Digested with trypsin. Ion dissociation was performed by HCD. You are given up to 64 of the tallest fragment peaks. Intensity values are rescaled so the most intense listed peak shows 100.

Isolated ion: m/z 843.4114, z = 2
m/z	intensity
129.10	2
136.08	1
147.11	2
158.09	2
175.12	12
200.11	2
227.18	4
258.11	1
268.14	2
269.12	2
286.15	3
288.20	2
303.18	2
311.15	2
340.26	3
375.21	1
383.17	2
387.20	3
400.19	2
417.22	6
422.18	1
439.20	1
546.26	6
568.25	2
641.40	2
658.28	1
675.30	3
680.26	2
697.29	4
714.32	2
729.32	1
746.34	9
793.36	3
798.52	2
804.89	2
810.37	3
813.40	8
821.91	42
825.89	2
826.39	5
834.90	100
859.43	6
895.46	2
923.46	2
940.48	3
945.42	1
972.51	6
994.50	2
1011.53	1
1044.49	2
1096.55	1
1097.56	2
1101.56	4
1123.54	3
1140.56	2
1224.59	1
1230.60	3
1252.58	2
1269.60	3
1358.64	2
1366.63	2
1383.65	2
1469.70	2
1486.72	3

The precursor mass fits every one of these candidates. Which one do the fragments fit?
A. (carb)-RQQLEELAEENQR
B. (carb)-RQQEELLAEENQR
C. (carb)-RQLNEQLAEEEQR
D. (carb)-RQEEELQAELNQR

Best fit: B
The counts of b and y ions that match are 16 for A, 19 for B, 6 for C and 8 for D.

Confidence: very strong
Interpreted peaks: 834.90: precursor-NH3 2+; 175.12: y1; 746.34: y6; 417.22: y3; 859.43: y7; 972.51: y8; 546.26: y4; 1101.56: y9; 697.29: b5-NH3; 227.18: int. LL; 286.15: y2-NH3; 1486.72: y12; 1230.60: y10; 1123.54: b9-NH3; 675.30: y5; 1269.60: b10; 810.37: b6-NH3; 940.48: b7; 568.25: b4-NH3; 200.11: b1; 1358.64: y11; 158.09: y1-NH3; 1252.58: b10-NH3; 1140.56: b9; 714.32: b5; 400.19: y3-NH3; 1366.63: b11-NH3; 1383.65: b11; 994.50: b8-NH3; 923.46: b7-NH3; 311.15: b2-NH3; 1469.70: y12-NH3; 303.18: y2; 1011.53: b8; 439.20: b3-NH3; 258.11: int. QE; 729.32: y6-NH3; 658.28: y5-NH3